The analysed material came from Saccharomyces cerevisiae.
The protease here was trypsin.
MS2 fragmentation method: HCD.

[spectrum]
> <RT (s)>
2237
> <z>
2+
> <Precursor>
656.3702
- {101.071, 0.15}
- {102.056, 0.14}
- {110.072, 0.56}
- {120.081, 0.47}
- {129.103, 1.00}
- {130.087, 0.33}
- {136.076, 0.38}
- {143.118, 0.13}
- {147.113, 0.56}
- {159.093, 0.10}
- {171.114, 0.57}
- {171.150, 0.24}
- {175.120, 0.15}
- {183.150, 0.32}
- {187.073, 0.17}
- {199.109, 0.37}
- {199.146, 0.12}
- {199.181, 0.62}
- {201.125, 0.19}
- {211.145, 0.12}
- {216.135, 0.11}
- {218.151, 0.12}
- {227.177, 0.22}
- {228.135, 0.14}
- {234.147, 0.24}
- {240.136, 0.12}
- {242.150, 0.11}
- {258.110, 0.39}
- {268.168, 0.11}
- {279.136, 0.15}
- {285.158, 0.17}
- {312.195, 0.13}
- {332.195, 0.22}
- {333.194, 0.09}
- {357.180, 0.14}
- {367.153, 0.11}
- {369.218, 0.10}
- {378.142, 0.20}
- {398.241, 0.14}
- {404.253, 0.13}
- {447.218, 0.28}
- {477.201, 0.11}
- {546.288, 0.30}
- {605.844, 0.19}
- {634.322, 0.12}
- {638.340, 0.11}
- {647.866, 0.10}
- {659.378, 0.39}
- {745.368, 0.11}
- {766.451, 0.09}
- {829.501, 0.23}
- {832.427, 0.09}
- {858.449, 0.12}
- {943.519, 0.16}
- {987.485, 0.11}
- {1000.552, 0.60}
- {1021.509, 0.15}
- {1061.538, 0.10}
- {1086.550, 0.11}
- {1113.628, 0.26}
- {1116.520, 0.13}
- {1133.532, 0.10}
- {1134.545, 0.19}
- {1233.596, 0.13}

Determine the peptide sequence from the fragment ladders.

The neutral mass of the precursor (m/z 656.3702, 2+) is 1310.726 Da.

From the C-terminus, the y series, with water plus one proton (19.018) as its origin:
y1 147.113: +128.095 = K
y2 218.151: +71.038 = A
y3 332.195: +114.044 = N
y4 447.218: +115.023 = D
y5 546.288: +99.070 = V
y6 659.378: +113.090 = L/I
y? 943.519: +284.141 = a gap, perhaps F + H, or Q + R
y? 1000.552: +57.033 = G
y? 1113.628: +113.076 = L/I
From the final y ion to the full peptide (MH+): 198.11 = a gap, perhaps P + T

b ions read from the N-terminal end; the starting point is a proton (1.007):
b2 199.109: +198.102 = a gap, perhaps P + T
b3 312.195: +113.086 = L/I
b4 369.218: +57.023 = G
b? 766.451: +397.233 = a gap of unknown composition

What the steps support is (198.102 Da)LG(284.141 Da)LVDNAK; they leave the rest open. L stands for leucine or isoleucine, which have the same mass.

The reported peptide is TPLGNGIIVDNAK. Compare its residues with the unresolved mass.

- TP: calculated 198.100, observed 198.102
- NGI: calculated 284.148, observed 284.141
Total: 1310.719 Da calculated, 1310.726 Da from the precursor.

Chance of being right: 0.99
Explained peaks: {"129.10": "y1-H2O", "1000.55": "y10", "171.11": "a2", "147.11": "y1", "659.38": "y6", "199.11": "b2", "130.09": "y1-NH3", "546.29": "y5", "447.22": "y4", "1113.63": "y11", "332.20": "y3", "605.84": "y12^2", "201.13": "y2-NH3", "285.16": "internal-LGN", "943.52": "y9", "398.24": "internal-NGII", "312.20": "b3", "218.15": "y2", "268.17": "internal-PLG", "369.22": "b4", "647.87": "precursor-NH3^2", "766.45": "b8"}